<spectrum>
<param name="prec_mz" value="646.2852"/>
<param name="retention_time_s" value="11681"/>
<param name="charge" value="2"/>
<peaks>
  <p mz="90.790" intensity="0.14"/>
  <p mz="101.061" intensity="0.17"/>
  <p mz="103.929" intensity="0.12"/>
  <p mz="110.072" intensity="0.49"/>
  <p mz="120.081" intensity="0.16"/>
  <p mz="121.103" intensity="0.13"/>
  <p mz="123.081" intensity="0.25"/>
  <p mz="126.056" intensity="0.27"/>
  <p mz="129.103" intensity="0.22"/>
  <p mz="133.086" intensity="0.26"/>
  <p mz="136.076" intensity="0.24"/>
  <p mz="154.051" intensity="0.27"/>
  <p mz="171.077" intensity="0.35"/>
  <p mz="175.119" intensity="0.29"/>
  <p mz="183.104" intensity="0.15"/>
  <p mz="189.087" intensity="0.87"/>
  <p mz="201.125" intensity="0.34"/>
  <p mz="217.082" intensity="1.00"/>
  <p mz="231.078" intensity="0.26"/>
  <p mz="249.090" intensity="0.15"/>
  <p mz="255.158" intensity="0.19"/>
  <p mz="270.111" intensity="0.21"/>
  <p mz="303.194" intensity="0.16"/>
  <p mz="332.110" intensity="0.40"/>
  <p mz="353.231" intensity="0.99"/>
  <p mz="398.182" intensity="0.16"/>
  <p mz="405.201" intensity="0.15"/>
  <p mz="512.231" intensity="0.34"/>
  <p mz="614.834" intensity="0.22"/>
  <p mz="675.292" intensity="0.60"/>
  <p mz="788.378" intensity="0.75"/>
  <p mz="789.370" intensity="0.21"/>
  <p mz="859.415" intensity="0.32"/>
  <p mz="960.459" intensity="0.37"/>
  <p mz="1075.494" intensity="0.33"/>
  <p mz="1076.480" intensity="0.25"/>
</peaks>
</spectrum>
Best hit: SEDTALYYCAR
Match confidence: tentative
Also possible: SEDTAIYYCAR, tentative
These differ only by I and L, which have the same mass.
Annotation for the first candidate: 217.082 = b2; 189.087 = a2; 788.378 = y6; 675.292 = y5; 332.110 = b3; 960.459 = y8; 512.231 = y4; 1075.494 = y9; 859.415 = y7; 175.119 = y1; 136.076 = imm. Y

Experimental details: The digest was prepared with trypsin. Fragment spectra were generated by HCD and measured on Q Exactive HF.